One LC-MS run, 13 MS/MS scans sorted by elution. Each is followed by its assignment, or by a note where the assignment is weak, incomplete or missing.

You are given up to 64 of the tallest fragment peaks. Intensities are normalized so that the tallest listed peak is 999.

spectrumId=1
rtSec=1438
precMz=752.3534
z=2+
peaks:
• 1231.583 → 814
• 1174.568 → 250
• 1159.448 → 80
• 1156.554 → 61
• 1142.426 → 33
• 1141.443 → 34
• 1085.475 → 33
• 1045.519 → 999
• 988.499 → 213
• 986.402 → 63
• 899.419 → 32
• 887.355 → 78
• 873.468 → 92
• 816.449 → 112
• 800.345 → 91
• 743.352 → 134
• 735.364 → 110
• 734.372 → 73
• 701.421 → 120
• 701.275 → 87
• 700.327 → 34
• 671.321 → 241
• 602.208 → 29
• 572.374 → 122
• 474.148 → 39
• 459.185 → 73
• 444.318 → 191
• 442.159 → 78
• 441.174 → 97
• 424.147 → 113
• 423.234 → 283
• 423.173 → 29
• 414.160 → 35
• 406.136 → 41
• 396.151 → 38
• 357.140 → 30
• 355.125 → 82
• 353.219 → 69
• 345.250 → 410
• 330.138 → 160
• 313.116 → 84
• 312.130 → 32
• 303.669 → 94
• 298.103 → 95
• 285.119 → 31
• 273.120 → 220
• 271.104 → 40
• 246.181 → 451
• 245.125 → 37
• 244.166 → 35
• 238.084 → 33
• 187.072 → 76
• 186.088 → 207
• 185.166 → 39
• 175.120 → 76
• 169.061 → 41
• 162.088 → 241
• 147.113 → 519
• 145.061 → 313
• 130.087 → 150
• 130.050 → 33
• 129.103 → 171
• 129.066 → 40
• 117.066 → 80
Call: SGQGEGD[+57.0215]DEQVVVK
Chance of being right: 40%
Also possible: SGQGEGDD[+57.0215]EQVVVK (35%)
Explained peaks, taking the likeliest candidate: y1 = 147.113; y2 = 246.181; y3 = 345.250; y4 = 444.318; y5 = 572.374; y6 = 701.421; y7 = 816.449; y8 = 988.499; y9 = 1045.519; y10 = 1174.568; y11 = 1231.583; b2 = 145.061; b3 = 273.120; b4 = 330.138; b5 = 459.185; b11 = 1159.448; y1-H2O = 129.103; y1-NH3 = 130.087; y10-H2O = 1156.554; y12-H2O²⁺ = 671.321; y13-NH3²⁺ = 700.327; b4-H2O = 312.130; b4-NH3 = 313.116; b5-H2O = 441.174; b5-NH3 = 442.159; b11-H2O = 1141.443; b11-NH3 = 1142.426; a2 = 117.066; a3 = 245.125; prec-H2O²⁺ = 743.352; internal-GE-H2O = 169.061; internal-GQ = 186.088; internal-GE = 187.072; internal-EGD[+57.0215]D = 474.148

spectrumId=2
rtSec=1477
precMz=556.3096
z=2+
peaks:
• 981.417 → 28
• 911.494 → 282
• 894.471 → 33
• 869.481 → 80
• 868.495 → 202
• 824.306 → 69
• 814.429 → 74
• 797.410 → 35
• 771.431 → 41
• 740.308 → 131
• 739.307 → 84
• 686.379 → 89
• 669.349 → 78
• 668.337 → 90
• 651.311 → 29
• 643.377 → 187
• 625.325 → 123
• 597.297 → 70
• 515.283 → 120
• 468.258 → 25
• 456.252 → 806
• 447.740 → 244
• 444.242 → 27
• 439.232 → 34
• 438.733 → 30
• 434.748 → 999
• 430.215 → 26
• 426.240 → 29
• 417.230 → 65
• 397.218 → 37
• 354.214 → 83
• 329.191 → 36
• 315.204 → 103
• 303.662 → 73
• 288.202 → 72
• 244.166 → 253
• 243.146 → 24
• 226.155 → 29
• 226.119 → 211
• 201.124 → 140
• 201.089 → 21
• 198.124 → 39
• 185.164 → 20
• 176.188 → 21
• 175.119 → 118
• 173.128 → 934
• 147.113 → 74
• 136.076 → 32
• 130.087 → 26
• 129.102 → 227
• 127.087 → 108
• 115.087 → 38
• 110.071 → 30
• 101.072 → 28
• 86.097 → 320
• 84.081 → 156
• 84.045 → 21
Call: SIPQK[+43.0058]AEAPK
Chance of being right: 80%
Also possible: none in contention
Explained peaks: y1 = 147.113; y2 = 244.166; y3 = 315.204; y4 = 444.242; y5 = 515.283; y6 = 686.379; y7 = 814.429; y8 = 911.494; y8²⁺ = 456.252; b2 = 201.124; b4 = 426.240; b7 = 797.410; y1-H2O = 129.102; y1-NH3 = 130.087; y2-H2O = 226.155; y6-NH3 = 669.349; y8-NH3 = 894.471; y8-NH3²⁺ = 447.740; a2 = 173.128; internal-PQ-CO = 198.124; internal-AE = 201.089; internal-PQ = 226.119; internal-K[+43.0058]A = 243.146; internal-PQK[+43.0058] = 397.218; internal-PQK[+43.0058]A = 468.258; internal-PQK[+43.0058]AE = 597.297; internal-PQK[+43.0058]AEA = 668.337; imm. E-H2O = 84.045; imm. K-NH3 = 84.081; imm. L/I = 86.097; imm. Q = 101.072

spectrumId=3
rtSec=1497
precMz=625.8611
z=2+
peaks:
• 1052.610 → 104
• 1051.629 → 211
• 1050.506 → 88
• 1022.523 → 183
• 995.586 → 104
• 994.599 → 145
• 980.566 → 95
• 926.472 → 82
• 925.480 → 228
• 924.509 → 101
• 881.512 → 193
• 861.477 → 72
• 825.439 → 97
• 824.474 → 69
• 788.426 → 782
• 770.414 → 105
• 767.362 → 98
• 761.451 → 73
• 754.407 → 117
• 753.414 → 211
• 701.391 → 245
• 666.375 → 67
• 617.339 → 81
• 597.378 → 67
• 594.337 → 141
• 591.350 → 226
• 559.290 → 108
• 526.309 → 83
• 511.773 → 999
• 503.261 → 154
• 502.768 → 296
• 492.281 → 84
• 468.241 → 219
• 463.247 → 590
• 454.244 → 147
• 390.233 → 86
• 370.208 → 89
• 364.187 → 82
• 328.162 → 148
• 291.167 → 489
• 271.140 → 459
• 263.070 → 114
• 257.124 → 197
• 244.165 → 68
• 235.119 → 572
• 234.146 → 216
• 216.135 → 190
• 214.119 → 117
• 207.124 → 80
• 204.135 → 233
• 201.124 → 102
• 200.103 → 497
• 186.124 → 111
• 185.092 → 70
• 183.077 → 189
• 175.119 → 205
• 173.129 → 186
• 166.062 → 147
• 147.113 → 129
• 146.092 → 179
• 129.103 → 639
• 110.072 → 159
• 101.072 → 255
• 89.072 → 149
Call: no confident match

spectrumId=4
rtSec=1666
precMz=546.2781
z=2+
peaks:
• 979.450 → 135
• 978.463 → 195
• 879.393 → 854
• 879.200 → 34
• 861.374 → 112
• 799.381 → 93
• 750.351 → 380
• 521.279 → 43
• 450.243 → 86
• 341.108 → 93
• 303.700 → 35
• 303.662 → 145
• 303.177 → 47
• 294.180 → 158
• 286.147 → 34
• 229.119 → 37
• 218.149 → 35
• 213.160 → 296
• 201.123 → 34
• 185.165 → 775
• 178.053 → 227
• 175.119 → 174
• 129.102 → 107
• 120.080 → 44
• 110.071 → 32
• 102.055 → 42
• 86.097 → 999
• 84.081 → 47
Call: IVEGD[+57.0215]AFQR
Chance of being right: 75%
Also possible: none in contention
Explained peaks: y1 = 175.119; y2 = 303.177; y3 = 450.243; y4 = 521.279; y6 = 750.351; y7 = 879.393; y8 = 978.463; b2 = 213.160; y2-NH3 = 286.147; y7-H2O = 861.374; a2 = 185.165; internal-VE-CO = 201.123; internal-VE = 229.119; imm. L/I = 86.097; imm. E = 102.055; imm. F = 120.080

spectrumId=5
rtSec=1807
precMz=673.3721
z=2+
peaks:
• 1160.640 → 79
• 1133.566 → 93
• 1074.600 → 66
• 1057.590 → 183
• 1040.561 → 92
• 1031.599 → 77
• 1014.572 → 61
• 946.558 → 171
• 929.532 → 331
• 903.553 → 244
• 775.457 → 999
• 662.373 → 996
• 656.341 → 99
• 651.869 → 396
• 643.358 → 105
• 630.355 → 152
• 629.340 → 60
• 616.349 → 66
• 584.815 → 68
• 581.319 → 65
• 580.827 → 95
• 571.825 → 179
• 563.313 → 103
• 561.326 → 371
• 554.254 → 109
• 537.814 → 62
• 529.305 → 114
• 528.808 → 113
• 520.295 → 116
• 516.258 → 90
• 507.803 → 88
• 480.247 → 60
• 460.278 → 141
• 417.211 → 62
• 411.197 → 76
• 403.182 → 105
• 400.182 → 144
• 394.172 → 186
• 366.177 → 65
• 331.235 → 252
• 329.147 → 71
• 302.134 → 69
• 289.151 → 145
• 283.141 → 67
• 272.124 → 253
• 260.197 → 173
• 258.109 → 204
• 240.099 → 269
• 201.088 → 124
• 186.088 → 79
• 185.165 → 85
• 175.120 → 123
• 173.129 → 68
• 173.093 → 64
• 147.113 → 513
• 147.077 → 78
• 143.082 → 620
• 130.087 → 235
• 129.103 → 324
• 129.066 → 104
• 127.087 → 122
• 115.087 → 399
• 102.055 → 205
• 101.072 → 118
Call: AAEQK[+43.0058]LTTEAIK
Chance of being right: 90%
Also possible: none in contention
Mods: carbamylation on K5 | Formula: C57H100N16O21 | Monoisotopic mass: 1344.7249 Da | Mass error: +3.5 ppm | Bonds covered: 10 of 11
Explained peaks: y1 = 147.113; y2 = 260.197; y3 = 331.235; y4 = 460.278; y5 = 561.326; y6 = 662.373; y7 = 775.457; y8 = 946.558; y9²⁺ = 537.814; b2 = 143.082; b3 = 272.124; b4 = 400.182; y1-H2O = 129.103; y1-NH3 = 130.087; y8-NH3 = 929.532; y9-NH3 = 1057.590; y9-H2O²⁺ = 528.808; y11-NH3²⁺ = 629.340; b5-NH3 = 554.254; a2 = 115.087; internal-AE-CO = 173.093; internal-AE = 201.088; internal-EQ-H2O = 240.099; internal-EQ = 258.109; internal-TEA = 302.134; internal-AEQ = 329.147; internal-TTEA = 403.182; imm. Q = 101.072; imm. E = 102.055; y9-H2O²⁺ M+1 = 529.305

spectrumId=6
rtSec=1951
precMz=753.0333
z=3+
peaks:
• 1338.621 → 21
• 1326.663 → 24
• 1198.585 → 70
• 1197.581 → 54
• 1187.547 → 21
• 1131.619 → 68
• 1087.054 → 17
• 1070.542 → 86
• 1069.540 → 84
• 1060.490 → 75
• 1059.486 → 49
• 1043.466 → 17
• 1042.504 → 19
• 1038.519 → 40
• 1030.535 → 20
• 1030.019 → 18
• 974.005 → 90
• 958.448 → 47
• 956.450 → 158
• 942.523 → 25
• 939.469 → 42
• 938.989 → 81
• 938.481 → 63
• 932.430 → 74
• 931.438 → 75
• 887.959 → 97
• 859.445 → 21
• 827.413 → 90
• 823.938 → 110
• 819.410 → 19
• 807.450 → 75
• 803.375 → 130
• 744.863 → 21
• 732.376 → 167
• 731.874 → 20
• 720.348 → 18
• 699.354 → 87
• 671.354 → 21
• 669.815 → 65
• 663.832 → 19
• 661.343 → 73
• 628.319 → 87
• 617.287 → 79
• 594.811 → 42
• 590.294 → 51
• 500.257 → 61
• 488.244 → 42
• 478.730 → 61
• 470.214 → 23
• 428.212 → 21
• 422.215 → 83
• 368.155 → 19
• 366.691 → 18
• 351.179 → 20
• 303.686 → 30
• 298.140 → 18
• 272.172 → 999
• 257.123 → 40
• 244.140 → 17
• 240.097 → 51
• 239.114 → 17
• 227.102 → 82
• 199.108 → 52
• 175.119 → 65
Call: SRQQQAQELQQQWETDPR selected as M+1
Chance of being right: 98%
Also possible: none in contention
Mods: none | Formula: C93H146N32O34 | Monoisotopic mass: 2255.0679 Da | Bonds covered: 14 of 17
Explained peaks: y1 = 175.119; y2 = 272.172; y4 = 488.244; y5 = 617.287; y6 = 803.375; y7 = 931.438; y8 = 1059.486; y9 = 1187.547; b2 = 244.140; b4 = 500.257; b5 = 628.319; b6 = 699.354; b7 = 827.413; b8 = 956.450; b8²⁺ = 478.730; b9 = 1069.540; b10 = 1197.581; b8-NH3²⁺ = 470.214; b10-H2O²⁺ = 590.294; a6 = 671.354; internal-QQ = 257.123; y8 M+1 = 1060.490; b9 M+1 = 1070.542; b10 M+1 = 1198.585

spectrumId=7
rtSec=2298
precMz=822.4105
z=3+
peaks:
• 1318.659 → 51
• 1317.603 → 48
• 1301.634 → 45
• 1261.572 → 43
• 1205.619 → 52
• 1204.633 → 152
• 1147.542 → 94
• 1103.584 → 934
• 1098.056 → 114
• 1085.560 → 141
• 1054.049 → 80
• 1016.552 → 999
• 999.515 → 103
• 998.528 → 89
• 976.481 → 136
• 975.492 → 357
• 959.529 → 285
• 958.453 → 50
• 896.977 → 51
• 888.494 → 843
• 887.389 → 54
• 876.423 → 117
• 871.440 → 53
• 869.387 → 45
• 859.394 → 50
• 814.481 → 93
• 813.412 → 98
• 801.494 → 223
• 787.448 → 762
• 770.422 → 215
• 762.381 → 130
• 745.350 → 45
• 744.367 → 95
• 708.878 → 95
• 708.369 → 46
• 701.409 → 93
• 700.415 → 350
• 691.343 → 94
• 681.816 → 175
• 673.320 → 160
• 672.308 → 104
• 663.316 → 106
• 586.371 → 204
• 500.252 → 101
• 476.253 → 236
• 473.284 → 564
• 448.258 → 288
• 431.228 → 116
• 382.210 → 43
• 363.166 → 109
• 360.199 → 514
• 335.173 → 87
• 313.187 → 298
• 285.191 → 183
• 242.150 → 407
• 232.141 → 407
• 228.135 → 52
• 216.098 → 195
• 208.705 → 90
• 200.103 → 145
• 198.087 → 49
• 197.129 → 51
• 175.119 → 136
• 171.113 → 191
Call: no peptide assigned

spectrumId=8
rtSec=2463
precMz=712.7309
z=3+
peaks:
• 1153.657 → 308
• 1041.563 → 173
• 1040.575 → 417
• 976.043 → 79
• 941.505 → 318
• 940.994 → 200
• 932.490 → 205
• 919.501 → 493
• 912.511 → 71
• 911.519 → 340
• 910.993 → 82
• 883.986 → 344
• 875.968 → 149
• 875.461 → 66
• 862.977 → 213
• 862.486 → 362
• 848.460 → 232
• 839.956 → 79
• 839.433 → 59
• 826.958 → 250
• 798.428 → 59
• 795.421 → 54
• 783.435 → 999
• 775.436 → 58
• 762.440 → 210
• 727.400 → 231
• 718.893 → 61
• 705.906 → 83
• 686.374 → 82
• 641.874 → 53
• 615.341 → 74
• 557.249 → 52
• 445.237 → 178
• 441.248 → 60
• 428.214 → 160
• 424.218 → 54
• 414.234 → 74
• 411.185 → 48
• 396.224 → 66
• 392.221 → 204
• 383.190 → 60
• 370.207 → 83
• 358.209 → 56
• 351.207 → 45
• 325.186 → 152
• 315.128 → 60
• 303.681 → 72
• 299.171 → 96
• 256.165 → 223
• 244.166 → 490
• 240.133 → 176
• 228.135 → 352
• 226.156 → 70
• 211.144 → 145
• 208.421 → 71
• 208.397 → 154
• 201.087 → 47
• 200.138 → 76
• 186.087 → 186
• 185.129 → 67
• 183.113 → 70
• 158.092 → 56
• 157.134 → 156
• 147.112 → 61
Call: AALNAELEK[+43.0058]IEKPAGISNPK
Chance of being right: 80%
Also possible: [+43.0058]-AALNAELEKIEKPAGISNPK (5%)
Explained peaks, taking the likeliest candidate: y1 = 147.112; y2 = 244.166; y3 = 358.209; y4 = 445.237; y6 = 615.341; y7 = 686.374; y8 = 783.435; y8²⁺ = 392.221; y9 = 911.519; y10 = 1040.575; y11 = 1153.657; y13²⁺ = 727.400; y15²⁺ = 848.460; y16²⁺ = 883.986; y17²⁺ = 940.994; b3 = 256.165; b4 = 370.207; b5 = 441.248; y2-H2O = 226.156; y4-NH3 = 428.214; y6-H2O²⁺ = 299.171; y13-NH3²⁺ = 718.893; y14-NH3²⁺ = 775.436; y15-NH3²⁺ = 839.956; y16-NH3²⁺ = 875.461; y17-NH3²⁺ = 932.490; b5-NH3 = 424.218; internal-AL-CO = 157.134; internal-NA-CO = 158.092; internal-AL = 185.129; internal-NA = 186.087; internal-LN-CO = 200.138; internal-AE = 201.087; internal-LN = 228.135; internal-NAE = 315.128; internal-LEK[+43.0058]-H2O = 396.224; internal-LEK[+43.0058] = 414.234

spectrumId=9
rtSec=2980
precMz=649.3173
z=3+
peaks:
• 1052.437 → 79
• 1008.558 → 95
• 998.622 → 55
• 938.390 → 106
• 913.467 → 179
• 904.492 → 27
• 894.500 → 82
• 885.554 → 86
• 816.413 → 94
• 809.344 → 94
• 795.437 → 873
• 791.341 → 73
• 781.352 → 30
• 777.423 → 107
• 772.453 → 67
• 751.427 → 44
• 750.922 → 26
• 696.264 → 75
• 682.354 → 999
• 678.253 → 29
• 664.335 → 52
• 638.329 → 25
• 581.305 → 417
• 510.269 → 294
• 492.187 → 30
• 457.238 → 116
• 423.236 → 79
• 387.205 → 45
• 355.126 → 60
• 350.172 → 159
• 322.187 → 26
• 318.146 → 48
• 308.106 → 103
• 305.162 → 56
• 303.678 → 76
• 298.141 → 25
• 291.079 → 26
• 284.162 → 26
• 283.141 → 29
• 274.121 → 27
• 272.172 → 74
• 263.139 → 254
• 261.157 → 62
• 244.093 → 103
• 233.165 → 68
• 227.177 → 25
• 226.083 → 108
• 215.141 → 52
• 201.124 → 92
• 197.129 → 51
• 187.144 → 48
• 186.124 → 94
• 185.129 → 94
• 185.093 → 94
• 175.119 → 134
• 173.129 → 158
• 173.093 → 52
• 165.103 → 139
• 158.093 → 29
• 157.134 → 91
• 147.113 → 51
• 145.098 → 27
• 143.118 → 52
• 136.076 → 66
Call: not identified

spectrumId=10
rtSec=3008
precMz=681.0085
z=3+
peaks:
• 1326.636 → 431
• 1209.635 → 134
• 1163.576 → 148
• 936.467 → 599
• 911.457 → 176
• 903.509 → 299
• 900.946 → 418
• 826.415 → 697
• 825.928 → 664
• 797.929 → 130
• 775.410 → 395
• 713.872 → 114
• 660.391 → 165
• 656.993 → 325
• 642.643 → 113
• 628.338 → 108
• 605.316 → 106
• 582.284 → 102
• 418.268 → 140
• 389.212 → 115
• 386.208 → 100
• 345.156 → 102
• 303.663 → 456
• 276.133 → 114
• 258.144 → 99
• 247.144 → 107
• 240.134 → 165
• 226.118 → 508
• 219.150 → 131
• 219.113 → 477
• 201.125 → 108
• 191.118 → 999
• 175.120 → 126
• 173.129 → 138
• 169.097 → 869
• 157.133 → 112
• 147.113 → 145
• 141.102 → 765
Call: AFGNPQVYMEKFLENPR selected as M+1
Chance of being right: 99%
Also possible: none in contention
Mods: none | Formula: C93H138N24O26S | Monoisotopic mass: 2038.9935 Da | Bonds covered: 11 of 16
Explained peaks: y1 = 175.120; y3 = 386.208; y5 = 628.338; y6 = 775.410; y7 = 903.509; y9 = 1163.576; y10 = 1326.636; y13²⁺ = 825.928; y15²⁺ = 911.457; y16³⁺ = 656.993; b2 = 219.113; b3 = 276.133; a2 = 191.118

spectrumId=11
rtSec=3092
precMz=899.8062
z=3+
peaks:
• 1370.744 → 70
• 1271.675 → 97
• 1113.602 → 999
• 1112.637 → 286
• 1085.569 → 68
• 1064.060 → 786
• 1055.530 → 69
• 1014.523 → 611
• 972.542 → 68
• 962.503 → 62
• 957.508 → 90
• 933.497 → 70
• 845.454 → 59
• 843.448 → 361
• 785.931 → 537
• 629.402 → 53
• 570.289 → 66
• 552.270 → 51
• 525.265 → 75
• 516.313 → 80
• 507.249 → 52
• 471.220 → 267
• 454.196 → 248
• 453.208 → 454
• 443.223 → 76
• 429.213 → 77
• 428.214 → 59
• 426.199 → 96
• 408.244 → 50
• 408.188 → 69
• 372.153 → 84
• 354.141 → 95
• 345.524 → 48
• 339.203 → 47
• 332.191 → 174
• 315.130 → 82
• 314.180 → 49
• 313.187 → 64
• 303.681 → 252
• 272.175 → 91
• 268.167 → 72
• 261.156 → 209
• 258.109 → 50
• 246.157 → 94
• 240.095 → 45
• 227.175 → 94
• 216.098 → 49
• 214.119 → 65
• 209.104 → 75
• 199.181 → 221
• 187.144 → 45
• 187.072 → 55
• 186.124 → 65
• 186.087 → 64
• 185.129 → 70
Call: EGANVVVNDLN[+0.9840]GAAAERVASEIALAGGK selected as M+1
Chance of being right: 90%
Also possible: none in contention
Mods: deamidation on N11 | Formula: C113H190N34O42 | Monoisotopic mass: 2695.3777 Da | Bonds covered: 13 of 27
Explained peaks: y3 = 261.156; y4 = 332.191; y6 = 516.313; y7 = 629.402; y17²⁺ = 785.931; y18²⁺ = 843.448; y20²⁺ = 957.508; y21²⁺ = 1014.523; y22²⁺ = 1064.060; y23²⁺ = 1113.602; b2 = 187.072; b3 = 258.109; b4 = 372.153; b5 = 471.220; b6 = 570.289; y2-H2O = 186.124; y4-H2O = 314.180; y22-NH3²⁺ = 1055.530; b3-H2O = 240.095; b4-H2O = 354.141; b5-H2O = 453.208; b5-NH3 = 454.196; b6-H2O = 552.270; a5 = 443.223; internal-IA = 185.129; internal-AN = 186.087; internal-NV = 214.119; internal-NVV = 313.187; internal-N[+0.9840]GAA = 315.130; internal-VVND = 428.214

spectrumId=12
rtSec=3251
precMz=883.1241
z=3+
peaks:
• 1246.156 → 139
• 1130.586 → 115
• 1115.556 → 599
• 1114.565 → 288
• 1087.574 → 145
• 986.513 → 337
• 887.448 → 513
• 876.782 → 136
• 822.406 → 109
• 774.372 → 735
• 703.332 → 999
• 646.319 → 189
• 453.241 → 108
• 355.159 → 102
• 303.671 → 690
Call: QLAVHDAGIIRMPEEIVADDVAAGR selected as M+1
Chance of being right: 60%
Also possible: ETISPAMLKEEFDAVVIAGGSETPR (15%)
Explained peaks, taking the likeliest candidate: y7 = 703.332; y8 = 774.372; y10 = 986.513; y11 = 1115.556; b9²⁺ = 453.241; b16²⁺ = 887.448; b6-H2O = 646.319; b15-NH3²⁺ = 822.406; prec-H2O³⁺ = 876.782

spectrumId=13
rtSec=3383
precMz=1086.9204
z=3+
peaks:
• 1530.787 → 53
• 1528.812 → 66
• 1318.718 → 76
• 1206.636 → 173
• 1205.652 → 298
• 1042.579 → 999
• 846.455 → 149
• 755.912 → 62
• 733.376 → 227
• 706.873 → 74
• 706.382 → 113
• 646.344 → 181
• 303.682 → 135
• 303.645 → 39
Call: KLETTLQSVDNVTVYTFLYPVLSPDSTVK selected as M+1
Chance of being right: 90%
Also possible: none in contention
Mods: none | Formula: C149H237N33O48 | Monoisotopic mass: 3256.7119 Da | Bonds covered: 7 of 28
Explained peaks: y6 = 646.344; y7 = 733.376; y8 = 846.455; y10 = 1042.579; y11 = 1205.652; y12 = 1318.718; b14 = 1528.812; b21²⁺ = 1206.636; b13-H2O²⁺ = 706.382; b13-NH3²⁺ = 706.873; b14-H2O²⁺ = 755.912

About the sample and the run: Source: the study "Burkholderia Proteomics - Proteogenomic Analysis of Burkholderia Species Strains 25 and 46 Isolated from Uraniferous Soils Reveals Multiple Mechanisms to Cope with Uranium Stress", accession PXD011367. Species sampled: Burkholderia sp. H5.7(2011). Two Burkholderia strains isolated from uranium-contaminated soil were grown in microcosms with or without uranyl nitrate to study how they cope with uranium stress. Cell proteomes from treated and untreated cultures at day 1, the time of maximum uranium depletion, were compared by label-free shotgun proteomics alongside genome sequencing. Conditions of this sample: strain: SRS-46; genome: SAMN08567954; material: cells; treatment: uranyl nitrate; dose: 1000 µM uranium; time: 1 day; medium: 4 M medium with 0.04% yeast extract. The digesting enzyme was trypsin. Mass spectrometer used: Q Exactive.